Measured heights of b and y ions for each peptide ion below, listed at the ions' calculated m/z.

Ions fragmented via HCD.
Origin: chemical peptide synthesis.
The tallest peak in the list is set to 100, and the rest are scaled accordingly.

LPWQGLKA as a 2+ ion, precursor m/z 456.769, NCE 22
mass_to_charge=211.144 | y=9 | annotation=b2; mass_to_charge=218.150 | y=5 | annotation=y2; mass_to_charge=351.700 | y=9 | annotation=y6²⁺; mass_to_charge=388.255 | y=5 | annotation=y4; mass_to_charge=397.223 | y=4 | annotation=b3;
mass_to_charge=400.227 | y=100 | annotation=y7²⁺; mass_to_charge=412.245 | y=4 | annotation=b7²⁺; mass_to_charge=516.314 | y=4 | annotation=y5; mass_to_charge=525.282 | y=2 | annotation=b4; mass_to_charge=582.303 | y=4 | annotation=b5;
mass_to_charge=695.388 | y=16 | annotation=b6; mass_to_charge=702.393 | y=23 | annotation=y6; mass_to_charge=799.446 | y=28 | annotation=y7

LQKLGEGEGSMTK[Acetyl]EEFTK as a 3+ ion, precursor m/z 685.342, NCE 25
mass_to_charge=147.113 | y=24 | annotation=y1; mass_to_charge=242.150 | y=43 | annotation=b2; mass_to_charge=248.160 | y=6 | annotation=y2; mass_to_charge=370.245 | y=6 | annotation=b3; mass_to_charge=395.229 | y=11 | annotation=y3;
mass_to_charge=412.213 | y=9 | annotation=y6²⁺; mass_to_charge=428.232 | y=9 | annotation=b8²⁺; mass_to_charge=462.737 | y=48 | annotation=y7²⁺; mass_to_charge=500.259 | y=10 | annotation=b10²⁺; mass_to_charge=524.271 | y=8 | annotation=y4;
mass_to_charge=528.258 | y=13 | annotation=y8²⁺; mass_to_charge=565.779 | y=8 | annotation=b11²⁺; mass_to_charge=571.774 | y=9 | annotation=y9²⁺; mass_to_charge=600.284 | y=8 | annotation=y10²⁺; mass_to_charge=653.314 | y=42 | annotation=y5;
mass_to_charge=693.316 | y=11 | annotation=y12²⁺; mass_to_charge=823.420 | y=45 | annotation=y6; mass_to_charge=830.398 | y=9 | annotation=b15²⁺; mass_to_charge=842.890 | y=9 | annotation=y15²⁺; mass_to_charge=855.457 | y=9 | annotation=b8;
mass_to_charge=906.938 | y=100 | annotation=y16²⁺; mass_to_charge=912.479 | y=10 | annotation=b9; mass_to_charge=924.467 | y=93 | annotation=y7; mass_to_charge=970.967 | y=12 | annotation=y17²⁺; mass_to_charge=999.511 | y=23 | annotation=b10;
mass_to_charge=1055.508 | y=39 | annotation=y8; mass_to_charge=1199.561 | y=24 | annotation=y10

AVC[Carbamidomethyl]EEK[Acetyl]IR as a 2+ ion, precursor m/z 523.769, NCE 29
mass_to_charge=171.113 | y=23 | annotation=b2; mass_to_charge=175.119 | y=12 | annotation=y1; mass_to_charge=288.203 | y=9 | annotation=y2; mass_to_charge=331.143 | y=8 | annotation=b3; mass_to_charge=438.716 | y=70 | annotation=y6²⁺;
mass_to_charge=458.309 | y=13 | annotation=y3; mass_to_charge=460.186 | y=1 | annotation=b4; mass_to_charge=488.250 | y=5 | annotation=y7²⁺; mass_to_charge=587.351 | y=36 | annotation=y4; mass_to_charge=589.229 | y=3 | annotation=b5;
mass_to_charge=716.394 | y=43 | annotation=y5; mass_to_charge=876.424 | y=100 | annotation=y6

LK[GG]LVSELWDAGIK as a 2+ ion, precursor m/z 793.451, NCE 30
mass_to_charge=147.113 | y=14 | annotation=y1; mass_to_charge=260.197 | y=5 | annotation=y2; mass_to_charge=317.218 | y=9 | annotation=y3; mass_to_charge=356.229 | y=55 | annotation=b2; mass_to_charge=388.255 | y=25 | annotation=y4;
mass_to_charge=469.313 | y=33 | annotation=b3; mass_to_charge=503.282 | y=12 | annotation=y5; mass_to_charge=568.382 | y=20 | annotation=b4; mass_to_charge=655.414 | y=6 | annotation=b5; mass_to_charge=689.362 | y=15 | annotation=y6;
mass_to_charge=736.909 | y=26 | annotation=y12²⁺; mass_to_charge=784.456 | y=11 | annotation=b6; mass_to_charge=802.446 | y=18 | annotation=y7; mass_to_charge=897.540 | y=5 | annotation=b7; mass_to_charge=931.488 | y=11 | annotation=y8;
mass_to_charge=1018.520 | y=83 | annotation=y9; mass_to_charge=1083.620 | y=4 | annotation=b8; mass_to_charge=1117.589 | y=65 | annotation=y10; mass_to_charge=1230.673 | y=100 | annotation=y11

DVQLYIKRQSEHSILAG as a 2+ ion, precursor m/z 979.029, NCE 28
mass_to_charge=215.103 | y=11 | annotation=b2; mass_to_charge=343.161 | y=29 | annotation=b3; mass_to_charge=456.245 | y=15 | annotation=b4; mass_to_charge=597.336 | y=9 | annotation=y6; mass_to_charge=619.309 | y=11 | annotation=b5;
mass_to_charge=749.394 | y=38 | annotation=b12²⁺; mass_to_charge=792.910 | y=53 | annotation=b13²⁺; mass_to_charge=807.952 | y=4 | annotation=y14²⁺; mass_to_charge=849.452 | y=89 | annotation=b14²⁺; mass_to_charge=871.981 | y=4 | annotation=y15²⁺;
mass_to_charge=905.994 | y=100 | annotation=b15²⁺; mass_to_charge=921.515 | y=10 | annotation=y16²⁺; mass_to_charge=941.513 | y=87 | annotation=b16²⁺; mass_to_charge=1097.570 | y=9 | annotation=y10; mass_to_charge=1225.665 | y=6 | annotation=y11;
mass_to_charge=1360.722 | y=6 | annotation=b11

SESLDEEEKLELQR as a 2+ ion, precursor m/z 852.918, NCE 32
mass_to_charge=175.119 | y=33 | annotation=y1; mass_to_charge=217.082 | y=80 | annotation=b2; mass_to_charge=303.178 | y=24 | annotation=y2; mass_to_charge=304.114 | y=76 | annotation=b3; mass_to_charge=416.262 | y=50 | annotation=y3;
mass_to_charge=417.198 | y=6 | annotation=b4; mass_to_charge=458.267 | y=3 | annotation=y7²⁺; mass_to_charge=522.788 | y=6 | annotation=y8²⁺; mass_to_charge=532.225 | y=15 | annotation=b5; mass_to_charge=545.304 | y=65 | annotation=y4;
mass_to_charge=587.309 | y=23 | annotation=y9²⁺; mass_to_charge=644.823 | y=39 | annotation=y10²⁺; mass_to_charge=658.388 | y=75 | annotation=y5; mass_to_charge=661.268 | y=6 | annotation=b6; mass_to_charge=701.365 | y=36 | annotation=y11²⁺;
mass_to_charge=744.881 | y=96 | annotation=y12²⁺; mass_to_charge=786.483 | y=73 | annotation=y6; mass_to_charge=790.310 | y=6 | annotation=b7; mass_to_charge=809.402 | y=9 | annotation=y13²⁺; mass_to_charge=915.526 | y=71 | annotation=y7;
mass_to_charge=919.353 | y=4 | annotation=b8; mass_to_charge=1044.568 | y=65 | annotation=y8; mass_to_charge=1047.448 | y=3 | annotation=b9; mass_to_charge=1160.532 | y=11 | annotation=b10; mass_to_charge=1173.611 | y=59 | annotation=y9;
mass_to_charge=1288.638 | y=100 | annotation=y10; mass_to_charge=1401.722 | y=15 | annotation=y11; mass_to_charge=1488.754 | y=24 | annotation=y12; mass_to_charge=1530.717 | y=2 | annotation=b13

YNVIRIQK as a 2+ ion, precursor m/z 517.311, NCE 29
mass_to_charge=147.113 | y=23 | annotation=y1; mass_to_charge=275.171 | y=5 | annotation=y2; mass_to_charge=278.114 | y=100 | annotation=b2; mass_to_charge=377.182 | y=19 | annotation=b3; mass_to_charge=378.758 | y=9 | annotation=y6²⁺;
mass_to_charge=388.255 | y=5 | annotation=y3; mass_to_charge=435.780 | y=25 | annotation=y7²⁺; mass_to_charge=444.259 | y=2 | annotation=b7²⁺; mass_to_charge=544.357 | y=27 | annotation=y4; mass_to_charge=646.367 | y=12 | annotation=b5;
mass_to_charge=657.441 | y=72 | annotation=y5; mass_to_charge=756.509 | y=85 | annotation=y6; mass_to_charge=759.451 | y=10 | annotation=b6; mass_to_charge=870.552 | y=47 | annotation=y7; mass_to_charge=887.510 | y=22 | annotation=b7

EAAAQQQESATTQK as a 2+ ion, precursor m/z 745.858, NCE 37
mass_to_charge=147.113 | y=26 | annotation=y1; mass_to_charge=201.087 | y=98 | annotation=b2; mass_to_charge=272.124 | y=100 | annotation=b3; mass_to_charge=275.171 | y=33 | annotation=y2; mass_to_charge=343.161 | y=32 | annotation=b4;
mass_to_charge=376.219 | y=76 | annotation=y3; mass_to_charge=471.220 | y=16 | annotation=b5; mass_to_charge=477.267 | y=77 | annotation=y4; mass_to_charge=510.751 | y=1 | annotation=y9²⁺; mass_to_charge=548.304 | y=44 | annotation=y5;
mass_to_charge=574.781 | y=2 | annotation=y10²⁺; mass_to_charge=599.278 | y=6 | annotation=b6; mass_to_charge=635.336 | y=89 | annotation=y6; mass_to_charge=727.337 | y=3 | annotation=b7; mass_to_charge=764.378 | y=64 | annotation=y7;
mass_to_charge=856.380 | y=8 | annotation=b8; mass_to_charge=892.437 | y=46 | annotation=y8; mass_to_charge=1020.496 | y=36 | annotation=y9; mass_to_charge=1115.496 | y=4 | annotation=b11; mass_to_charge=1148.554 | y=18 | annotation=y10;
mass_to_charge=1219.591 | y=14 | annotation=y11; mass_to_charge=1290.628 | y=5 | annotation=y12

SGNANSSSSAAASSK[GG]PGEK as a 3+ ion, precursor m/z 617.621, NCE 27
mass_to_charge=145.061 | y=9 | annotation=b2; mass_to_charge=147.113 | y=8 | annotation=y1; mass_to_charge=259.104 | y=34 | annotation=b3; mass_to_charge=330.141 | y=26 | annotation=b4; mass_to_charge=380.203 | y=7 | annotation=y6²⁺;
mass_to_charge=423.719 | y=19 | annotation=y7²⁺; mass_to_charge=430.230 | y=100 | annotation=y4; mass_to_charge=444.184 | y=6 | annotation=b5; mass_to_charge=459.238 | y=19 | annotation=y8²⁺; mass_to_charge=494.757 | y=13 | annotation=y9²⁺;
mass_to_charge=530.275 | y=7 | annotation=y10²⁺; mass_to_charge=531.216 | y=4 | annotation=b6; mass_to_charge=573.791 | y=8 | annotation=y11²⁺; mass_to_charge=617.307 | y=30 | annotation=y12²⁺; mass_to_charge=660.823 | y=16 | annotation=y13²⁺;
mass_to_charge=672.367 | y=18 | annotation=y5; mass_to_charge=704.339 | y=40 | annotation=y14²⁺; mass_to_charge=759.400 | y=38 | annotation=y6; mass_to_charge=761.361 | y=63 | annotation=y15²⁺; mass_to_charge=788.353 | y=7 | annotation=b17²⁺;
mass_to_charge=796.879 | y=34 | annotation=y16²⁺; mass_to_charge=846.432 | y=75 | annotation=y7; mass_to_charge=853.901 | y=7 | annotation=y17²⁺; mass_to_charge=863.349 | y=9 | annotation=b10; mass_to_charge=917.469 | y=54 | annotation=y8;
mass_to_charge=934.386 | y=11 | annotation=b11; mass_to_charge=988.506 | y=31 | annotation=y9; mass_to_charge=1059.543 | y=9 | annotation=y10; mass_to_charge=1146.575 | y=10 | annotation=y11